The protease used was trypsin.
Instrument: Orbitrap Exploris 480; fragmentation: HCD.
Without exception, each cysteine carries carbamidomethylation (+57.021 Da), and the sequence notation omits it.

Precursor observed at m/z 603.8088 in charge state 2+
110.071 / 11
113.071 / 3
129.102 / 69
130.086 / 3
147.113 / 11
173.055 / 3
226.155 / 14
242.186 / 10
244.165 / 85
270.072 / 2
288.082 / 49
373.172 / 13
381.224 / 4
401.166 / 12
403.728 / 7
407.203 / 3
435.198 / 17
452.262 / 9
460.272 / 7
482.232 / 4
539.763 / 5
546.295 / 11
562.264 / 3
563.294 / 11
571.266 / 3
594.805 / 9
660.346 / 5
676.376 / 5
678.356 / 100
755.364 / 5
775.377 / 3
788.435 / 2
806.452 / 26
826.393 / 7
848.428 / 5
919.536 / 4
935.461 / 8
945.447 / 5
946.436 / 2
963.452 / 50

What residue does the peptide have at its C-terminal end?
Lysine, symbol K.

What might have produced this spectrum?
DGDIKPEAHPK [very high, 99%]

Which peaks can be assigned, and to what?
- 110.071: H immonium
- 129.102: y1-H2O
- 130.086: y1-NH3
- 147.113: y1
- 173.055: b2
- 226.155: y2-H2O
- 242.186: int IK
- 244.165: y2
- 270.072: b3-H2O
- 288.082: b3
- 373.172: a4
- 381.224: y3
- 401.166: b4
- 403.728: y7²⁺
- 435.198: int PEAH
- 452.262: y4
- 460.272: y8²⁺
- 482.232: b9²⁺
- 546.295: y10²⁺
- 563.294: y5-H2O
- 594.805: precursor-H2O²⁺
- 660.346: y6-H2O
- 678.356: y6
- 788.435: y7-H2O
- 806.452: y7
- 826.393: b8
- 919.536: y8
- 935.461: a9
- 945.447: b9-H2O
- 963.452: b9

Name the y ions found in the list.
y1, y2, y3, y4, y6, y7, y8 and y10.

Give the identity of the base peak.
You are looking at y6 at m/z 678.356, which corresponds to the last 6 residues (PEAHPK), charge 1+.

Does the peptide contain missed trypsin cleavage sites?
Zero.